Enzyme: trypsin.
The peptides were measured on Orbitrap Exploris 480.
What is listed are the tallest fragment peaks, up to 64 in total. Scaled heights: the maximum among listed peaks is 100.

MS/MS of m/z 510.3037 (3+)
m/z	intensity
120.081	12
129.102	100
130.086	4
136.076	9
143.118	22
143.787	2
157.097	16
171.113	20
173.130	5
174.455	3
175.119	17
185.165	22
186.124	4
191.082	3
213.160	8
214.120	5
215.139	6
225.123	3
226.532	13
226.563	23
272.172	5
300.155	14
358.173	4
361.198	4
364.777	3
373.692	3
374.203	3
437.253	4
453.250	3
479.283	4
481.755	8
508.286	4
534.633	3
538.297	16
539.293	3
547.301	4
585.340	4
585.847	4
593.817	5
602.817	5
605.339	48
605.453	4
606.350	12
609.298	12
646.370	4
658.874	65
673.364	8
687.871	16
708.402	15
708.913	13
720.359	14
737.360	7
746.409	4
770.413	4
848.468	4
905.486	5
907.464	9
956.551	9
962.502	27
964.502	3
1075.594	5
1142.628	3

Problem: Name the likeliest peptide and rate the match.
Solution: IVFGRPLSSQAVVR (99%)

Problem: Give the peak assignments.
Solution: 120.081 -> imm F, 175.119 -> y1, 185.165 -> a2, 213.160 -> b2, 361.198 -> int FGR, 479.283 -> b9^2, 585.340 -> y11^2, 585.847 -> y11^2 iso1, 658.874 -> y12^2, 708.402 -> y13^2, 746.409 -> y7, 956.551 -> y9
Likely also present: GVGLELGGKDPAYVR, charge 3, m/z 510.95; its peaks: 157.097 -> b2, 214.120 -> b3, 437.253 -> y3, 508.286 -> y4, 605.339 -> y5, 905.486 -> y8, 962.502 -> y9, 1075.594 -> y10